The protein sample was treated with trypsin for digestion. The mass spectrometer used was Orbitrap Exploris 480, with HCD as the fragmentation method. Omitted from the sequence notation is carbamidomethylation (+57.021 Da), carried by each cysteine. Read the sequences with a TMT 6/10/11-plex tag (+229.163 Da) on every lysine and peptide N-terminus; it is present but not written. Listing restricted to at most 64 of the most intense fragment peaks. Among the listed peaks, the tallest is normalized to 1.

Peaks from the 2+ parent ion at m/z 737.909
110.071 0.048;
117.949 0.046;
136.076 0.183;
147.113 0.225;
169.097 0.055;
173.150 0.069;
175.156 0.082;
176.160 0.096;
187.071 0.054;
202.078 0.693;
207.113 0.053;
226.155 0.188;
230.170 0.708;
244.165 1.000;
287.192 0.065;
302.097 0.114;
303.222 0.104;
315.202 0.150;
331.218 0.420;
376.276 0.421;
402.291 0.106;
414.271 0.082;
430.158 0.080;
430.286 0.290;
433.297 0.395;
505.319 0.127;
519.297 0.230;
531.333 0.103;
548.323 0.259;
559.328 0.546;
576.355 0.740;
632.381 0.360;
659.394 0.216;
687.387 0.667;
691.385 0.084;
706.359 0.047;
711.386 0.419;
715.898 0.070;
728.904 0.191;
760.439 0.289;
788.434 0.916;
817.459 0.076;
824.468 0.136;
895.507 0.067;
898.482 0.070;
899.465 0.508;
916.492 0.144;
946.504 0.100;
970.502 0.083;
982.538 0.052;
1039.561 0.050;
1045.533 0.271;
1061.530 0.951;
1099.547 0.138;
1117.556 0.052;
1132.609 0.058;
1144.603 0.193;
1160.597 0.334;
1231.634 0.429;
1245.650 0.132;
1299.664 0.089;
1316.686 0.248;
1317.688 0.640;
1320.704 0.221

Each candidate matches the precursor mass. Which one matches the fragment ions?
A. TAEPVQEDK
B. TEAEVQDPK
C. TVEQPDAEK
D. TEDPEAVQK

Selected: C, TVEQPDAEK.

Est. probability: 99%
Fragment ions: 376.276 [y1+], 505.319 [y2+], 576.355 [y3+], 691.385 [y4+], 788.434 [y5+], 916.492 [y6+], 1045.533 [y7+], 1144.603 [y8+], 331.218 [b1+], 430.286 [b2+], 559.328 [b3+], 687.387 [b4+], 899.465 [b6+], 970.502 [b7+], 1099.547 [b8+], 898.482 [y6-H2O+], 303.222 [a1+], 402.291 [a2+], 531.333 [a3+], 659.394 [a4+], 728.904 [p-H2O++], 230.170 [tag ion]